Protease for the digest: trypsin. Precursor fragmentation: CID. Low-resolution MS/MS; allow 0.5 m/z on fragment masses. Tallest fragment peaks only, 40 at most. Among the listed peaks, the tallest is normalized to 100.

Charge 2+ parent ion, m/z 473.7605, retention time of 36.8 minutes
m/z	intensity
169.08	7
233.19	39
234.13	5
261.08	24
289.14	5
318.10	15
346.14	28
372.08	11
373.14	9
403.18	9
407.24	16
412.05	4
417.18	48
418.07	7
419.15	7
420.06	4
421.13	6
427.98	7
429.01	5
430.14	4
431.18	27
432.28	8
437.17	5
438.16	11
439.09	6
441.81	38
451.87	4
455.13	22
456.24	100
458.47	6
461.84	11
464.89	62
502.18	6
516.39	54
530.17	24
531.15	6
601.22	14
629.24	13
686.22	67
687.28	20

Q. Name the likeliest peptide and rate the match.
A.
* M(ox)IGLVAGGGR (confidence 99%)

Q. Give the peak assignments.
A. 233.19 is a2, 261.08 is b2, 289.14 is y3, 318.10 is b3, 346.14 is y4, 403.18 is a4, 417.18 is y5, 418.07 is y5 isotope, 431.18 is b4, 432.28 is b4 isotope, 464.89 is p-H2O++, 516.39 is y6, 530.17 is b5, 531.15 is b5 isotope, 601.22 is b6, 629.24 is y7, 686.22 is y8, 687.28 is y8 isotope

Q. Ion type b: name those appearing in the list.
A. b2, b3, b4, b5 and b6.